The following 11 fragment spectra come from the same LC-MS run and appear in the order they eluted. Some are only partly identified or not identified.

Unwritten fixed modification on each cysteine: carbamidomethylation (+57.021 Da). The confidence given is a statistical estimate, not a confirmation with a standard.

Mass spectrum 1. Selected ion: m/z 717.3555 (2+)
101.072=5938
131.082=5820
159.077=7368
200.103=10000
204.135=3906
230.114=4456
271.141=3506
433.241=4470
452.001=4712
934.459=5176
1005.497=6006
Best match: SAAQAAAQTNSSAAGK
ID confidence: 0.90
Fragment ions: 101.072 immonium Q, 131.082 a2, 159.077 b2, 200.103 int(AQ), 204.135 y2, 230.114 b3, 271.141 int(AAQ), 433.241 y5, 934.459 y10, 1005.497 y11

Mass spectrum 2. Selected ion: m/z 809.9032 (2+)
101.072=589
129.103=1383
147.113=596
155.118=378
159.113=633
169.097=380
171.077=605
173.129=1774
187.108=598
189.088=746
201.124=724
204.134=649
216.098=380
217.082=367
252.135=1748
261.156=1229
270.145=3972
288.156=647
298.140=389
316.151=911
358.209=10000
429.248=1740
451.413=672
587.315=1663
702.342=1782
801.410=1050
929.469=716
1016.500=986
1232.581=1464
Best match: VSTVDTSQVDGTAPGGK
ID confidence: 0.99
Fragment ions: 101.072 immonium Q, 129.103 y1-H2O, 147.113 y1, 159.113 a2, 169.097 b2-H2O, 171.077 int(ST-H2O), 173.129 int(TV-CO), 187.108 b2, 189.088 int(ST), 201.124 int(TV), 204.134 y2, 216.098 int(SQ), 217.082 int(DT), 261.156 y3, 270.145 b3-H2O, 288.156 b3, 298.140 int(TVD-H2O), 316.151 int(TVD), 358.209 y4, 429.248 y5, 587.315 y7, 702.342 y8, 801.410 y9, 929.469 y10, 1016.500 y11, 1232.581 y13

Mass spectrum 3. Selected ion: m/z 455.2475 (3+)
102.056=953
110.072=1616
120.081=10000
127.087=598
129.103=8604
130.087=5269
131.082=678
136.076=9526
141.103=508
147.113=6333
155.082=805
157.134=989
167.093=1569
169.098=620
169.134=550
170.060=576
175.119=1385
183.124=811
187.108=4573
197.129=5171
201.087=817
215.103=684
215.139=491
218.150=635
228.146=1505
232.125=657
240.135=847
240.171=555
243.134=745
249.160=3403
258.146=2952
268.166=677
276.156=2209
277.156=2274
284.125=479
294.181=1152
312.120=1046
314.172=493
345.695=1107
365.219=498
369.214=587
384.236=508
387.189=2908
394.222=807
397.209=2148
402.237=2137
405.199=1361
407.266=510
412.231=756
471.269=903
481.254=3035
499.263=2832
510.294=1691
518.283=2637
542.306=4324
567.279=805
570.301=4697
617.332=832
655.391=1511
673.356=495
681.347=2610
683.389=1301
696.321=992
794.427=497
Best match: RAPSSALYLEEK
ID confidence: 0.99
Fragment ions: 102.056 immonium E, 129.103 y1-H2O, 130.087 y1-NH3, 136.076 immonium Y, 141.103 int(AP-CO), 147.113 y1, 169.098 int(AP), 215.139 int(LE-CO), 228.146 b2, 243.134 int(LE), 249.160 int(LY-CO), 258.146 y2-H2O, 276.156 y2, 277.156 int(LY), 384.236 a4, 387.189 y3-H2O, 394.222 b4-H2O, 405.199 y3, 412.231 b4, 471.269 b9-H2O^2+, 481.254 b5-H2O, 499.263 b5, 518.283 y4, 542.306 a6, 570.301 b6, 655.391 a7, 681.347 y5, 683.389 b7, 794.427 y6

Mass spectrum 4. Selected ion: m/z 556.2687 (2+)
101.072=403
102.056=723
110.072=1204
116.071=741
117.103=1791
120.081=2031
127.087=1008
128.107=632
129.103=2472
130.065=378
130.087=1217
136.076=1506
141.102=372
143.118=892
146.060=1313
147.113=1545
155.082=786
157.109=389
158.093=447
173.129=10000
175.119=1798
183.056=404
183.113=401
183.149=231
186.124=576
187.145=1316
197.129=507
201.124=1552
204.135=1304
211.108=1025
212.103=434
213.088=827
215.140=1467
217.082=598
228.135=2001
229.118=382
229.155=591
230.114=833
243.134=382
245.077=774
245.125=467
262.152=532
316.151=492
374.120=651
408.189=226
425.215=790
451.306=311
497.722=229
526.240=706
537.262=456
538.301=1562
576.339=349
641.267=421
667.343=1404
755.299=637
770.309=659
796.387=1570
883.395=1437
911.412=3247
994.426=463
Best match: SLDEELYSR
ID confidence: 0.99
Fragment ions: 102.056 immonium E, 136.076 immonium Y, 157.109 y1-H2O, 158.093 y1-NH3, 173.129 a2, 175.119 y1, 183.113 b2-H2O, 201.124 b2, 215.140 int(EL-CO), 217.082 int(DE-CO), 229.118 int(LD), 243.134 int(EL), 245.077 int(DE), 245.125 y2-NH3, 262.152 y2, 316.151 b3, 374.120 int(DEE), 408.189 y3-NH3, 425.215 y3, 538.301 y4, 667.343 y5, 796.387 y6, 911.412 y7

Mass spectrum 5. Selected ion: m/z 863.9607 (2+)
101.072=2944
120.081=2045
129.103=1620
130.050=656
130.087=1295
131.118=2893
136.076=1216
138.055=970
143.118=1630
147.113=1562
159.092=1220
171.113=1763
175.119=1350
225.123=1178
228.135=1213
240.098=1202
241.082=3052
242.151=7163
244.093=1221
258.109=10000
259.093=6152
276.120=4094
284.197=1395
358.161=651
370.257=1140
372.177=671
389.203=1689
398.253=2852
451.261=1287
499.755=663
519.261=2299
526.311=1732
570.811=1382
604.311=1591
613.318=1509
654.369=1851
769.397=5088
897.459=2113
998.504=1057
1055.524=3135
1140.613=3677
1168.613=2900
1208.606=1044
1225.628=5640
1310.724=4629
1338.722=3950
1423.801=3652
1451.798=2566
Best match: RAAVQQDQTGLGLLQE
ID confidence: 0.99
Fragment ions: 101.072 immonium Q, 130.050 y1-H2O, 143.118 int(AV-CO), 171.113 int(AV), 228.135 int(VQ), 242.151 int(LQ), 244.093 int(QD), 258.109 y2-H2O, 259.093 y2-NH3, 276.120 y2, 284.197 int(LGL), 370.257 a4, 372.177 y3-NH3, 389.203 y3, 398.253 b4, 499.755 b9^2+, 519.261 b10-H2O^2+, 526.311 b5, 604.311 b12-H2O^2+, 613.318 b12^2+, 654.369 b6, 769.397 b7, 897.459 b8, 998.504 b9, 1055.524 b10, 1140.613 a11, 1168.613 b11, 1208.606 b12-NH3, 1225.628 b12, 1310.724 a13, 1338.722 b13, 1423.801 a14, 1451.798 b14

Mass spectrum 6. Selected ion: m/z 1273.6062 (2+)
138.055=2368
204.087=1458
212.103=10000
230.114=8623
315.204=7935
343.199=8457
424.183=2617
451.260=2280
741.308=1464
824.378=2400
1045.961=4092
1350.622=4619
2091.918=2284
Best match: ASAILPGGPDSETPSNEVFQESGEK
ID confidence: 0.60
Fragment ions: 212.103 b3-H2O, 230.114 b3, 315.204 a4, 343.199 b4, 424.183 int(PGGPD), 824.378 y7, 1045.961 y20^2+, 1350.622 y12

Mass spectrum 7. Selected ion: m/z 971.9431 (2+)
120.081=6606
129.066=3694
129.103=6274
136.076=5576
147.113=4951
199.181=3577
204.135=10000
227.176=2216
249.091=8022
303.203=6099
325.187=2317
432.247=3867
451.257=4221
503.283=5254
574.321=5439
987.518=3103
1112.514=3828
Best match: M[+15.9949]TDSFTEQADQVAAEVGK
ID confidence: 0.90
Fragment ions: 120.081 immonium F, 129.103 y1-H2O, 147.113 y1, 204.135 y2, 249.091 b2, 303.203 y3, 432.247 y4, 503.283 y5, 574.321 y6, 987.518 y10

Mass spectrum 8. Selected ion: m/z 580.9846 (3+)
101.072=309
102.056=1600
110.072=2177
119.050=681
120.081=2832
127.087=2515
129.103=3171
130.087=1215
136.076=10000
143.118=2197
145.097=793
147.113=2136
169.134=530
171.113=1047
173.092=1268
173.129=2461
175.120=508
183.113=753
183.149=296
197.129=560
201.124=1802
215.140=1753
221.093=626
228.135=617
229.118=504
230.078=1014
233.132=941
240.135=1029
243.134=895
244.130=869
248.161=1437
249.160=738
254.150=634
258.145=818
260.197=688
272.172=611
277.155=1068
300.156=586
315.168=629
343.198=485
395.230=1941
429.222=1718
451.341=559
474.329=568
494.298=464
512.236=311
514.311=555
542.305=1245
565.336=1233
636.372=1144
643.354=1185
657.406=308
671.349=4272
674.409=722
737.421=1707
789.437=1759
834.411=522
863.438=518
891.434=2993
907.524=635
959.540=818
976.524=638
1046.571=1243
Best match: RANSLEYGLTAAVFTK
ID confidence: 0.99
Fragment ions: 102.056 immonium E, 120.081 immonium F, 129.103 y1-H2O, 130.087 y1-NH3, 136.076 immonium Y, 143.118 int(GL-CO), 145.097 int(TA-CO), 147.113 y1, 171.113 int(GL), 173.092 int(TA), 173.129 int(SL-CO), 183.113 int(SL-H2O), 197.129 int(LT-H2O), 201.124 int(SL), 215.140 int(LT), 221.093 int(YG), 243.134 int(LE), 244.130 int(TAA), 248.161 y2, 315.168 int(NSL), 343.198 int(GLTA), 395.230 y3, 429.222 b4, 494.298 y4, 514.311 a5, 542.305 b5, 565.336 y5, 636.372 y6, 643.354 a6, 671.349 b6, 737.421 y7, 834.411 b7, 863.438 a8, 891.434 b8, 907.524 y9

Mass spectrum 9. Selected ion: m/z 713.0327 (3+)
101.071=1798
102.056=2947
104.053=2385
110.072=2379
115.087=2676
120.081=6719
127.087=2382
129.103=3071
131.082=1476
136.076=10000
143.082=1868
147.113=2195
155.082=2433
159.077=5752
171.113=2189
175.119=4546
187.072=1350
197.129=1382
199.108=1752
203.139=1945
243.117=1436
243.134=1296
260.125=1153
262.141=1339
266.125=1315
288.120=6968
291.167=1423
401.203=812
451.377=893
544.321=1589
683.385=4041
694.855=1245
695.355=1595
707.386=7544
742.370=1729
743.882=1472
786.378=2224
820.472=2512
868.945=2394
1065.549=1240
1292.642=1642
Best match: TGELPPGPPPENMIYQQLR
ID confidence: 0.99
Fragment ions: 101.071 immonium Q, 102.056 immonium E, 104.053 immonium M, 127.087 int(PG-CO), 131.082 a2, 136.076 immonium Y, 155.082 int(PG), 159.077 b2, 175.119 y1, 187.072 int(GE), 243.134 int(EL), 260.125 a3, 288.120 b3, 401.203 b4, 544.321 y4, 694.855 y11^2+, 695.355 y11^2+ 13C, 707.386 y5, 820.472 y6, 868.945 y15^2+, 1065.549 y8

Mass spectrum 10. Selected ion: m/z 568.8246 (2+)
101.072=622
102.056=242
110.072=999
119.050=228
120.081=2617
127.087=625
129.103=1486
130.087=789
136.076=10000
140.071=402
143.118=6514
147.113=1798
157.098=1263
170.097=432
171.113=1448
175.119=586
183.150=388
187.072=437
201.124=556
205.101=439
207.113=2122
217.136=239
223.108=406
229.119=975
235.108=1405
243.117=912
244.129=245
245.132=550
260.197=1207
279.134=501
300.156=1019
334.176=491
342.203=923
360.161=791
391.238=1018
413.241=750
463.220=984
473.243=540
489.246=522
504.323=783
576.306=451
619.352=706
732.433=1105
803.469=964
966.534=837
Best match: AVYAIDLMLK
ID confidence: 0.99
Fragment ions: 129.103 y1-H2O, 130.087 y1-NH3, 136.076 immonium Y, 143.118 a2, 147.113 y1, 171.113 b2, 201.124 int(ID-CO), 207.113 int(YA-CO), 217.136 int(LM-CO), 229.119 int(ID), 235.108 int(YA), 245.132 int(LM), 260.197 y2, 300.156 int(AID), 334.176 b3, 342.203 int(IDL), 360.161 int(DLM), 391.238 y3, 413.241 int(AIDL), 463.220 int(YAID), 473.243 int(IDLM), 504.323 y4, 619.352 y5, 732.433 y6, 803.469 y7, 966.534 y8

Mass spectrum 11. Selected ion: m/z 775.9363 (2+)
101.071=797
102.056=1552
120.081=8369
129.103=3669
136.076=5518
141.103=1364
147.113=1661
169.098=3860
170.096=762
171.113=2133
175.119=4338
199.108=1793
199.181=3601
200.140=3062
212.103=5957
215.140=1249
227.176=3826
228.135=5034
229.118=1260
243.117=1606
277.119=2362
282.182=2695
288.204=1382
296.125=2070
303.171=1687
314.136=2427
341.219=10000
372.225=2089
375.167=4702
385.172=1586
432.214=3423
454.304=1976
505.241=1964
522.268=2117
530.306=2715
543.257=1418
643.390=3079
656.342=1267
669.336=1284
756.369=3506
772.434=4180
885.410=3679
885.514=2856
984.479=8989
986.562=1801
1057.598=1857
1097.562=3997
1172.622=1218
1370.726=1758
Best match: LLNLIVESFPSYR
ID confidence: 0.99
Fragment ions: 102.056 immonium E, 120.081 immonium F, 136.076 immonium Y, 175.119 y1, 199.181 a2, 200.140 int(LN-CO), 227.176 b2, 228.135 int(LN), 229.118 int(VE), 341.219 b3, 454.304 b4, 505.241 y4-NH3, 522.268 y4, 669.336 y5, 756.369 y6, 885.410 y7, 984.479 y8, 1097.562 y9
Probably co-isolated: VSLPNYPAIPTDATLELQNLR, charge 3, m/z 775.76; its peaks: 288.204 y2, 530.306 y4, 643.390 y5, 772.434 y6, 885.514 y7, 986.562 y8, 1057.598 y9, 1172.622 y10, 1370.726 y12

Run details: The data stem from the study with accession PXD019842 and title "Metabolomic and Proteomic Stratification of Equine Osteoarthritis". Taxon: Equus caballus. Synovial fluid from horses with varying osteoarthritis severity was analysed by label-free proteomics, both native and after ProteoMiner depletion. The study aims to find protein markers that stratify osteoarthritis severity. The sample: material: synovial fluid; extract: ProteoMiner depleted. Cleaved with trypsin. Instrument used: Q Exactive.